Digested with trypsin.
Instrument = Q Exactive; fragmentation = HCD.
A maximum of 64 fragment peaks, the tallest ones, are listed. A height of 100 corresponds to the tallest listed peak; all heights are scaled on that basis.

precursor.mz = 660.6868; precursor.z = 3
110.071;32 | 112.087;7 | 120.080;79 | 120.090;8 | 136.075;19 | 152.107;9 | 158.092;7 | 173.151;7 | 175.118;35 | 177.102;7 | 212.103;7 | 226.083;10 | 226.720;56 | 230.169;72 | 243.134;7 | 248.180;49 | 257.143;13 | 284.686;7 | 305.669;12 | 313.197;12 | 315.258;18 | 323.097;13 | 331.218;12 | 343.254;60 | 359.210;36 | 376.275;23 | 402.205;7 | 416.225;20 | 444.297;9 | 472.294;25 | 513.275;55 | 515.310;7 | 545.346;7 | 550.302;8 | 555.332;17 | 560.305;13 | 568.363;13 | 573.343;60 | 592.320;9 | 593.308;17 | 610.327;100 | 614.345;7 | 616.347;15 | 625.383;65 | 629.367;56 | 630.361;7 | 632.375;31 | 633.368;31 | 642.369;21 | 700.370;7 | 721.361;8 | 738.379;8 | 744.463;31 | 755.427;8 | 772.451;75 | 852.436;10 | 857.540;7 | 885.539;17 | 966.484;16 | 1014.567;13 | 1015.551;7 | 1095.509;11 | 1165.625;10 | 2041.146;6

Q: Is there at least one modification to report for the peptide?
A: Yep: a TMT 6/10/11-plex tag on the N-terminus.

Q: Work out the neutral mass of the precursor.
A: 1979.039 Da [(m/z − 1.00728) × 3].

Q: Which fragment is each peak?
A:
- y1, 175.118
- y3, 359.210
- y4, 416.225
- y5, 513.275
- y5^2+, 257.143
- y6, 610.327
- y6^2+, 305.669
- y7, 738.379
- y8, 852.436
- y9, 966.484
- y10, 1095.509
- b1, 343.254
- b3, 568.363
- b4, 625.383
- b5, 772.451
- b6, 885.539
- b7, 1014.567
- y1-17, 158.092
- y6-18, 592.320
- y6-17, 593.308
- y7-17, 721.361
- b5-17, 755.427
- a1, 315.258
- a5, 744.463
- a6, 857.540
- internal IE, 243.134
- imm(R-17), 112.087
- imm(F), 120.080
- whole tag, 230.169

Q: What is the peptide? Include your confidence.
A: (+229.16)-LPQGFIENNQPPGPSR
Estimated confidence: 99%